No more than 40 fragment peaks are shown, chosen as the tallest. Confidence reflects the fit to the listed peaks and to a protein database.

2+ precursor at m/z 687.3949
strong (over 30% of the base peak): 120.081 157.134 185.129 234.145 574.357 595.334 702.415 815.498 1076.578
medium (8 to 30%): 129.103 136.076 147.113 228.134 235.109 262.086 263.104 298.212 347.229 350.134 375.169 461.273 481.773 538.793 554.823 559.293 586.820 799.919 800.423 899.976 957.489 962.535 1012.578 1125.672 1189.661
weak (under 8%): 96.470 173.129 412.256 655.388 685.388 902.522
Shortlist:
1. AILNM(ox)LQLNLSK	99%
PTMs: oxidation on M5; Elemental formula: C60H108N16O18S; Precursor error: +0.3 ppm; Bond coverage: 10 of 11; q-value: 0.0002; Measured neutral mass: 1372.775 Da
Peak identities:
m/z 185.129: b2
m/z 157.134: a2
m/z 1076.578: y9
m/z 815.498: y7
m/z 234.145: y2
m/z 702.415: y6
m/z 595.334: y10^2
m/z 574.357: y5
m/z 1189.661: y10
m/z 461.273: y4
m/z 962.535: y8
m/z 538.793: y9^2
m/z 228.134: internal LN
m/z 147.113: y1
m/z 375.169: internal LNM(ox)
m/z 347.229: y3
m/z 1012.578: y9-CH4SO
m/z 262.086: internal NM(ox)
m/z 298.212: b3
m/z 559.293: b5
m/z 129.103: y1-H2O
m/z 481.773: y8^2
m/z 586.820: y10-NH3^2
m/z 685.388: y6-NH3
m/z 412.256: b4

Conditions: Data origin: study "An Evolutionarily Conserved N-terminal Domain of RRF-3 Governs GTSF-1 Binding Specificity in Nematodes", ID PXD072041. The study covers Caenorhabditis briggsae and Pristionchus pacificus. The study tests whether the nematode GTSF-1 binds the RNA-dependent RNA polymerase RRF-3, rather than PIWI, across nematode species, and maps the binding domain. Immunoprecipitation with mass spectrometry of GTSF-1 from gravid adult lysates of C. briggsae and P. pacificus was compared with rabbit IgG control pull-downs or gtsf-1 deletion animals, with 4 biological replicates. Gravid adult lysate immunoprecipitation; short SDS-PAGE run, in-gel trypsin digestion, StageTip desalting; nano-LC C18 94 min gradient on Q Exactive Plus, top 10 data-dependent acquisition, label-free quantification with MaxQuant. Experimental condition: material: whole animals (gravid adults); genotype: wild type; treatment: IgG control (rabbit IgG); time: adult; extract: immunoprecipitation. Proteolysis was carried out with trypsin. Instrument: Q Exactive Plus; fragmentation: HCD.